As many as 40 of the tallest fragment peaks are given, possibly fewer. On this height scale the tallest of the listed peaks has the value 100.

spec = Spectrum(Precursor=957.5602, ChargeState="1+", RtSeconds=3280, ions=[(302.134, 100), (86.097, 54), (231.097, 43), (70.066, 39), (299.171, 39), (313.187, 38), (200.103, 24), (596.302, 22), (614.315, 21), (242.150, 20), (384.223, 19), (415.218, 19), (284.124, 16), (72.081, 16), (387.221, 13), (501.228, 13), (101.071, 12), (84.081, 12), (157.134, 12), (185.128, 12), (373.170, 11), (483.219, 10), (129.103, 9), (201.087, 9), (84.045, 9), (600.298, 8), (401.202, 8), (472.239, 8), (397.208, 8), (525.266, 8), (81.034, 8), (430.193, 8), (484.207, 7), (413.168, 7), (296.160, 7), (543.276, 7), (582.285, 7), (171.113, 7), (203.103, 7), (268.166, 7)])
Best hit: TEAIQAVLL
Match probability: 0.98
Molecular formula: C43H76N10O14; Theoretical neutral mass: 956.5542 Da; Explained intensity: 74%; Cleavages seen: 5 of 8; Protein's organism: Homo sapiens; Residues the ladder does not order: T1-E2, V7-L9
Peak identities: {"b(2) +TE": 231.097, "b(3) +A": 302.134, "b(4) +I": 415.218, "b(5) +Q": 543.276, "b(6) +A": 614.315, "b(4)-H2O": 397.208, "b(5)-H2O": 525.266, "b(6)-H2O": 596.302, "a(2)": 203.103, "a(4)": 387.221, "internal AI-CO": 157.134, "internal AV": 171.113, "internal AI": 185.128, "internal QA": 200.103, "internal EA": 201.087, "internal IQ": 242.150, "internal QAV": 299.171, "internal AIQ": 313.187, "internal AIQA": 384.223, "immonium V": 72.081, "immonium E-H2O": 84.045, "immonium L/I": 86.097, "immonium Q": 101.071}

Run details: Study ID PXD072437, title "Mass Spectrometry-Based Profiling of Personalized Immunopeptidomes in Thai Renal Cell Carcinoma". The sample was obtained from Homo sapiens. Recorded for this sample: material: kidney tumour tissue; clinical group: renal cell carcinoma; extract: HLA class I immunopeptides (W6/32 immunoprecipitation); fraction: 6. Measurement was carried out with no protease digestion. What were the spectra measured on? Q Exactive HF.